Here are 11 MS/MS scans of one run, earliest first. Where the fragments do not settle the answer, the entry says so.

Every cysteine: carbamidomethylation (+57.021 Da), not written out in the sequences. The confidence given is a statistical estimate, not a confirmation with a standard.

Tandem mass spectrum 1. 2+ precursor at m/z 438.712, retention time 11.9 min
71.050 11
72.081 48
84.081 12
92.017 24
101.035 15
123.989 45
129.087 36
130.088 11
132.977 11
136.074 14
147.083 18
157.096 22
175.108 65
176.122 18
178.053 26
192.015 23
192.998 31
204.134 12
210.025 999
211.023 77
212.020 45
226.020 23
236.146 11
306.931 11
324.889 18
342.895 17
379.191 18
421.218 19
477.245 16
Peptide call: VGAGDSSGAR (toss-up, 60%)
Peak assignments:
477.25,y5
157.10,b2 +VG
72.08,immonium V

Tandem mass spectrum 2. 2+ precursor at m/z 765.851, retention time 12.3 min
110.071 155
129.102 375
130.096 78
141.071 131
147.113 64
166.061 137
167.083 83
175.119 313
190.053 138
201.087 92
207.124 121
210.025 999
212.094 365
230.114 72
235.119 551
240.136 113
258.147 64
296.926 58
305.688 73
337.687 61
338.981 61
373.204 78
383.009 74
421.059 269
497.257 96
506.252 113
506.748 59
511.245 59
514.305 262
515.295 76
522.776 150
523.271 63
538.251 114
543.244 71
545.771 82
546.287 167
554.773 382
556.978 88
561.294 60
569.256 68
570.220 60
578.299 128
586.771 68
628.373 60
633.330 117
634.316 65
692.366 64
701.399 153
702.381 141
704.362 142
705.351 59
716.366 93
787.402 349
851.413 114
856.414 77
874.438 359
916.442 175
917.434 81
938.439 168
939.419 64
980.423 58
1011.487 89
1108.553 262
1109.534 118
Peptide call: GTAEPHSASDAGM(+15.99)KR (very likely, 90%)
Residues the ladder does not order: G1-A3, A8-D10, A11-K14
Peak assignments:
175.12,y1 +R
578.30,y5
851.41,y8 +ASD
938.44,y9 +S
538.25,y10++ +H
586.77,y11++ +P
230.11,b3 +GTA
716.37,y7-CH4SO
787.40,y8-CH4SO
874.44,y9-CH4SO
506.25,y10-CH4SO++
1108.55,y11-CH4SO
110.07,immonium H

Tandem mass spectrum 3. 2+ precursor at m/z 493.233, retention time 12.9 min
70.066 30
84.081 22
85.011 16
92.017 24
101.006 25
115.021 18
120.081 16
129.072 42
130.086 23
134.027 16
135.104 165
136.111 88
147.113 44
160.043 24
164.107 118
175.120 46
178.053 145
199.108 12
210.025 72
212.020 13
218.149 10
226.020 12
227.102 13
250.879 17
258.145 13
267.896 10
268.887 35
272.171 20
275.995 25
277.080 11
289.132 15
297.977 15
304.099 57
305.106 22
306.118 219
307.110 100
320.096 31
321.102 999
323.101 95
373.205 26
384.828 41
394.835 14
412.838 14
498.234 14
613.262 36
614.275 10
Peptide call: DREPDPEK (very likely, 85%)
Residues the ladder does not order: D1-P4, P6-E7
Peak assignments:
147.11,y1 +K
373.21,y3 +PE
498.23,b4
613.26,b5 +D
130.09,y1-NH3
258.15,y2-H2O
70.07,immonium P
84.08,immonium K-NH3

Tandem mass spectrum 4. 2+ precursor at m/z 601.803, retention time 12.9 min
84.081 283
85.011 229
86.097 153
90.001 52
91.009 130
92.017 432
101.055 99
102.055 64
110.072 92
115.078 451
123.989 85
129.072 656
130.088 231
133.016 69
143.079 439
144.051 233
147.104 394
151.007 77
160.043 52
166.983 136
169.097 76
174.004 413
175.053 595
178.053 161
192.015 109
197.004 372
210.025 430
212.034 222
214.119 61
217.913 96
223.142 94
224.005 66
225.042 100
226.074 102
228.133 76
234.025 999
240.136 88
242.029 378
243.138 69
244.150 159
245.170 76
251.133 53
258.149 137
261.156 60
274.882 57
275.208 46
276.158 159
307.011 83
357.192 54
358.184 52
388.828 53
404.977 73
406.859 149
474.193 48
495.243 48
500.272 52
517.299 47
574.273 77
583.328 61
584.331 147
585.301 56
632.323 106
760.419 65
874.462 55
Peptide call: AAADNKDQLEK (very likely, 90%)
Residues the ladder does not order: Q8-L9, E10-K11
Peak assignments:
276.16,y2 +EK
517.30,y4 +QL
632.32,y5 +D
760.42,y6 +K
874.46,y7 +N
495.24,y8++ +D
143.08,b2 +AA
214.12,b3 +A
130.09,y1-NH3
258.15,y2-H2O
500.27,y4-NH3
84.08,immonium K-NH3
86.10,immonium L/I
102.06,immonium E

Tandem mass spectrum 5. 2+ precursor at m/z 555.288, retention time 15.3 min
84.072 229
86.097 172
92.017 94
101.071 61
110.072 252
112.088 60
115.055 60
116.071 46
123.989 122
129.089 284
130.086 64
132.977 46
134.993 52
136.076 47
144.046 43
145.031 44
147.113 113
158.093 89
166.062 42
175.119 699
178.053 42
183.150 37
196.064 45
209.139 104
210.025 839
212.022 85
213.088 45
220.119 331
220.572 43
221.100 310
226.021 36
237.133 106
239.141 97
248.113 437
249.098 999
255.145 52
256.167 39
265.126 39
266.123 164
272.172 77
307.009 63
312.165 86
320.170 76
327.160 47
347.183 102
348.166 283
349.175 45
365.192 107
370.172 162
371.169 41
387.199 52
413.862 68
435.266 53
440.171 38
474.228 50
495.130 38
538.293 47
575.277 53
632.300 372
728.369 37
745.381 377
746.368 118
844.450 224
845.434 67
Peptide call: QHVLGTSPDR (near certain, 99%)
Residues the ladder does not order: Q1-H2, P8-D9
Peak assignments:
175.12,y1 +R
387.20,y3 +PD
474.23,y4 +S
575.28,y5 +T
632.30,y6 +G
745.38,y7 +L
844.45,y8 +V
266.12,b2 +QH
365.19,b3 +V
158.09,y1-NH3
370.17,y3-NH3
248.11,b2-H2O
249.10,b2-NH3
347.18,b3-H2O
348.17,b3-NH3
101.07,a1
209.14,int. HV-CO
213.09,int. PD
237.13,int. HV
86.10,immonium L/I
110.07,immonium H
112.09,immonium R-NH3

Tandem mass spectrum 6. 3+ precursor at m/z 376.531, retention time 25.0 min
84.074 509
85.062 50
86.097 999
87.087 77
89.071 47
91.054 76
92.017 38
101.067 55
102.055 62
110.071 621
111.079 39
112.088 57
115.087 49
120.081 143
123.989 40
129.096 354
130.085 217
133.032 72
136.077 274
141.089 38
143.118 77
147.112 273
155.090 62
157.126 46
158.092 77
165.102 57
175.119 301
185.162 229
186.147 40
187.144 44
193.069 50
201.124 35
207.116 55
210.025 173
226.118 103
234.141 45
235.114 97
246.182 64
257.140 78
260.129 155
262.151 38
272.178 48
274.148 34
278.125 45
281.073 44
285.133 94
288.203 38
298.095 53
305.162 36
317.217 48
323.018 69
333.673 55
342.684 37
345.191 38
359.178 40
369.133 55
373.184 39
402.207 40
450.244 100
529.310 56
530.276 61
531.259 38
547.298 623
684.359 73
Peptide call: LVACHPGAFR (very likely, 90%)
Residues the ladder does not order: L1-C4, G7-F9
Peak assignments:
175.12,y1 +R
450.24,y4 +GAF
547.30,y5 +P
274.15,y5++
684.36,y6 +H
342.68,y6++
158.09,y1-NH3
305.16,y2-NH3
530.28,y5-NH3
359.18,b7-H2O++
185.16,a2
226.12,int. PGA
298.10,int. CH
369.13,int. ACH
373.18,int. PGAF
86.10,immonium L/I
110.07,immonium H
112.09,immonium R-NH3
120.08,immonium F

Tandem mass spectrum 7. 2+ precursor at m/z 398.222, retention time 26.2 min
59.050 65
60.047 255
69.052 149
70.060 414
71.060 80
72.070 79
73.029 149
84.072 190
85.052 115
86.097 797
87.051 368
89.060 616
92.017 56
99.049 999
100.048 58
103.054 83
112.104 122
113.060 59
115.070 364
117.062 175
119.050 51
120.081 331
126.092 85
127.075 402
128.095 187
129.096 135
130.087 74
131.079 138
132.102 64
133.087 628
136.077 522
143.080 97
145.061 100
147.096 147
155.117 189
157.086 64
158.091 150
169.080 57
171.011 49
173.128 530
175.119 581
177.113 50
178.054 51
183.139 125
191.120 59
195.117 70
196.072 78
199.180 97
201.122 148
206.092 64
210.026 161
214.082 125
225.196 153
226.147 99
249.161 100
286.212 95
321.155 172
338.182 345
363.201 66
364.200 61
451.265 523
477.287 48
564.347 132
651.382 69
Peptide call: GSSLLYR (near certain, 99%)
Residues the ladder does not order: G1-S2
Peak assignments:
175.12,y1 +R
338.18,y2 +Y
451.27,y3 +L
564.35,y4 +L
651.38,y5 +S
145.06,b2 +GS
158.09,y1-NH3
321.16,y2-NH3
214.08,b3-H2O
86.10,immonium L/I
136.08,immonium Y

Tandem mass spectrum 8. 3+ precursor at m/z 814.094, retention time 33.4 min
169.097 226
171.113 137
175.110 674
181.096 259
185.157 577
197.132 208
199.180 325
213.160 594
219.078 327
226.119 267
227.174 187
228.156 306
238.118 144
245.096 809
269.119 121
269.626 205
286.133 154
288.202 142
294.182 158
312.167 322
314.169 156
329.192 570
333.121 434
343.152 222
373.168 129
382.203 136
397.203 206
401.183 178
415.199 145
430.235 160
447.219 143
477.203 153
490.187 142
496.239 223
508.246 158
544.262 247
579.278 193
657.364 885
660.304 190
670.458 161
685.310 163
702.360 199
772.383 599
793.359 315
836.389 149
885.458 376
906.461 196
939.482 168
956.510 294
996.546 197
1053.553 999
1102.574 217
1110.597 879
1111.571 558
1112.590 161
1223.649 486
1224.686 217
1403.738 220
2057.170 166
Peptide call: AM(+15.99)NLDVVLTPM(+15.99)LGPALDLNTPGR (very likely, 90%)
Residues the ladder does not order: A1-M2, L4-V6, V7-M11, L18-N19, P21-R23
Peak assignments:
329.19,y3 +PGR
430.24,y4 +T
657.36,y6 +LN
772.38,y7 +D
885.46,y8 +L
956.51,y9 +A
1053.55,y10 +P
1110.60,y11 +G
1223.65,y12 +L
1111.57,y21++
219.08,b2 +AM(+15.99)
333.12,b3 +N
660.30,b6 +LDV
312.17,y3-NH3
939.48,y9-NH3
1102.57,y21-H2O++
382.20,b4-CH4SO
226.12,int. GPA
314.17,int. DVV
397.20,int. PALD
415.20,int. PM(+15.99)LG

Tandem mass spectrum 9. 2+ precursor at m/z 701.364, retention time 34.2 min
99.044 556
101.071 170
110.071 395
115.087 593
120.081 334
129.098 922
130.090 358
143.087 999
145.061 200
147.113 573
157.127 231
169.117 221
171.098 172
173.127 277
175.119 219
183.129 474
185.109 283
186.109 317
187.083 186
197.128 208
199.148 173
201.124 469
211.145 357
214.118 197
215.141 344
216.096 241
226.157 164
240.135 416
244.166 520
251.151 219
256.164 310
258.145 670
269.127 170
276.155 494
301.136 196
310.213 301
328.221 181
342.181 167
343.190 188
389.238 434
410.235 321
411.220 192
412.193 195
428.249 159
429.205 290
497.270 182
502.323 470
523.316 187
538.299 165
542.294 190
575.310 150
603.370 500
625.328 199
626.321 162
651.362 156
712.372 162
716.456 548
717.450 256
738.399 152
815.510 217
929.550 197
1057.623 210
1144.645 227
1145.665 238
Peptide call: GAVDGILHM(+15.99)FTPK (toss-up, 50%)
Peak assignments:
147.11,y1 +K
244.17,y2 +P
101.07,a2
110.07,immonium H
120.08,immonium F
Further peaks fit a co-eluting peptide: AALSGANVLTLIEK, charge 2, m/z 700.41; its peaks: b3 256.16, y2 276.16, y3 389.24, y4 502.32, y5 603.37, y6 716.46, y10 1057.62

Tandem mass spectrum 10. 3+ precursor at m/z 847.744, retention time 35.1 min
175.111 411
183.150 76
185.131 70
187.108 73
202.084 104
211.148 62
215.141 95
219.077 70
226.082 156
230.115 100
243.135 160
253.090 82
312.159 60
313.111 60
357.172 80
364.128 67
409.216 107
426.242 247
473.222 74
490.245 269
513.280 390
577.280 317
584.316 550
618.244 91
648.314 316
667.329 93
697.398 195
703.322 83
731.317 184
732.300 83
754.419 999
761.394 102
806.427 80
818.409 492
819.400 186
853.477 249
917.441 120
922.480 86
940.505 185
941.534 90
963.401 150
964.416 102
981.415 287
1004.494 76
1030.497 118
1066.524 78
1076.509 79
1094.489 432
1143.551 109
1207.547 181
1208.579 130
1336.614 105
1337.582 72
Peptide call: AM(+15.99)FDHLSYLLENSSVGLASPAM(+15.99)R (near certain, 99%)
Residues the ladder does not order: A1-M2, F3-H5, S7-Y8, L10-E11, N12-V15, P20-R23
Peak assignments:
490.25,y4
577.28,y5 +S
648.31,y6 +A
761.39,y7 +L
818.41,y8 +G
219.08,b2 +AM(+15.99)
618.24,b5 +FDH
731.32,b6 +L
981.42,b8 +SY
1094.49,b9 +L
1336.61,b11 +LE
426.24,y4-CH4SO
473.22,y4-NH3
513.28,y5-CH4SO
584.32,y6-CH4SO
697.40,y7-CH4SO
754.42,y8-CH4SO
963.40,b8-H2O
1030.50,b9-CH4SO
1066.52,b20-NH3++
703.32,a6

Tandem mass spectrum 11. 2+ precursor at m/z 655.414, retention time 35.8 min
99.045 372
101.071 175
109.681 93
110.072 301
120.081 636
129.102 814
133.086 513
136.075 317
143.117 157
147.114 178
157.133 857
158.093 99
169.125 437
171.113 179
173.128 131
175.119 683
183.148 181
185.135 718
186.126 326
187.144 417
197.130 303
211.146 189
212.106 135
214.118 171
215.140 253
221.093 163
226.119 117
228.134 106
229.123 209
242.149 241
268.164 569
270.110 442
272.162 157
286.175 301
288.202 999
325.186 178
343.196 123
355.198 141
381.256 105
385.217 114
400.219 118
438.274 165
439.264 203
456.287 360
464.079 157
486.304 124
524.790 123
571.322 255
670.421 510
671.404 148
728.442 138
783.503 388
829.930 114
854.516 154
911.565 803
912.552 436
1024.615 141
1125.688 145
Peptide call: ALTLGALTLPLAR (near certain, 99%)
Residues the ladder does not order: A1-L2, T8-A12
Peak assignments:
175.12,y1 +R
670.42,y6
783.50,y7 +L
911.57,y9 +GA
1125.69,y11 +TL
286.18,b3 +ALT
456.29,b5 +LG
158.09,y1-NH3
439.26,y4-NH3
268.16,b3-H2O
438.27,b5-H2O
157.13,a2
242.15,int. LGA
272.16,int. TLG
343.20,int. TLGA

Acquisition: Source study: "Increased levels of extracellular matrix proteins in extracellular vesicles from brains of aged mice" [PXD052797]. Sample species: Mus musculus. Conditions of this sample: strain: C57BL/6J; material: brain extracellular vesicles. enzyme=trypsin. MS/MS acquired on Q Exactive HF.